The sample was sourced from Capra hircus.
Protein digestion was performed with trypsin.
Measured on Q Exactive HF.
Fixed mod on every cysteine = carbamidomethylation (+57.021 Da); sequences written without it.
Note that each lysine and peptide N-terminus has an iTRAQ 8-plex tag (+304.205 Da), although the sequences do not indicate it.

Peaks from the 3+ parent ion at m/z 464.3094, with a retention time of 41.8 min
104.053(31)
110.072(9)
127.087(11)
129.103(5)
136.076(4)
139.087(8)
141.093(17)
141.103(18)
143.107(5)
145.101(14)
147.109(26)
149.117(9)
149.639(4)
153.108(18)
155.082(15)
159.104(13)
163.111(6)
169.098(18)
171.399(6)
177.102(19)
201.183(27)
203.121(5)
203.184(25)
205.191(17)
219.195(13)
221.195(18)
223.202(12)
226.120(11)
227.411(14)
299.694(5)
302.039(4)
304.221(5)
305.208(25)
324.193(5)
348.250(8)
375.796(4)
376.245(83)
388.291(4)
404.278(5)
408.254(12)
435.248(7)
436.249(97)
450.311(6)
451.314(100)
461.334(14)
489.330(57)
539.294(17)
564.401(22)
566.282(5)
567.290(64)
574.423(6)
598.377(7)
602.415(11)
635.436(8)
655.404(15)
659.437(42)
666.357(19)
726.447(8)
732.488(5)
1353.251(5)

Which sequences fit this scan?
ALLGPALK
Confidence in the match: 99%

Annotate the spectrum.
ion	m/z
y1+	451.314
b1+	376.245
b2+	489.330
b4+	659.437
tag ion	305.208
y2+	564.401
a2+	461.334
b3+	602.415
y3+	635.436
a1+	348.250
a3+	574.423
y4+	732.488

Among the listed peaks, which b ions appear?
b1, b2, b3 and b4.

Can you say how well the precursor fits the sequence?
Theory gives m/z 464.3129; the error is then -7.6 ppm.